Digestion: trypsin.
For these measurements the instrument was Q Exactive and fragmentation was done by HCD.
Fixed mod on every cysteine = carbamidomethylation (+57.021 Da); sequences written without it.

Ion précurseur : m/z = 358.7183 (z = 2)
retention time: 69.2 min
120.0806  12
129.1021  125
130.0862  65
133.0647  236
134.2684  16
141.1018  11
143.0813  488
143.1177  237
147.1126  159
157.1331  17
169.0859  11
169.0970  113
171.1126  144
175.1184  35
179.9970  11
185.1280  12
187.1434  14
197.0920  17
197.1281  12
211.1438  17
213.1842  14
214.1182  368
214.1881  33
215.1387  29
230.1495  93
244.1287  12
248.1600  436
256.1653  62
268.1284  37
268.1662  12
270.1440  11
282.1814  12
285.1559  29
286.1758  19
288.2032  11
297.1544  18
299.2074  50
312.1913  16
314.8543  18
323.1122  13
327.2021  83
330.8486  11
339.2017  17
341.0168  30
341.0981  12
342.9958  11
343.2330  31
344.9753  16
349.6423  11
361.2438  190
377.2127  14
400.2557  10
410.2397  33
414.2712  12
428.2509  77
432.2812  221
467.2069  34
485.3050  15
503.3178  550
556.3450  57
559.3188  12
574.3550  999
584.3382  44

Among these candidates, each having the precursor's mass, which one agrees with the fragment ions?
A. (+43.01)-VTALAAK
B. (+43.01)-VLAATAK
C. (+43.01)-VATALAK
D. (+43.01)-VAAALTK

(+43.01)-VAAALTK, choice D.

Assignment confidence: 0.85
Marked peaks: 129.1021 y1-H2O | 130.0862 y1-NH3 | 143.0813 b1 | 147.1126 y1 | 157.1331 internal-AL-CO | 185.1280 internal-AL | 187.1434 internal-LT-CO | 197.1281 internal-LT-H2O | 214.1182 b2 | 215.1387 internal-LT | 230.1495 y2-H2O | 248.1600 y2 | 256.1653 internal-AAL | 268.1662 internal-ALT-H2O | 285.1559 b3 | 286.1758 internal-ALT | 327.2021 internal-AAAL | 343.2330 y3-H2O | 361.2438 y3 | 414.2712 y4-H2O | 432.2812 y4 | 485.3050 y5-H2O | 503.3178 y5 | 556.3450 y6-H2O | 574.3550 y6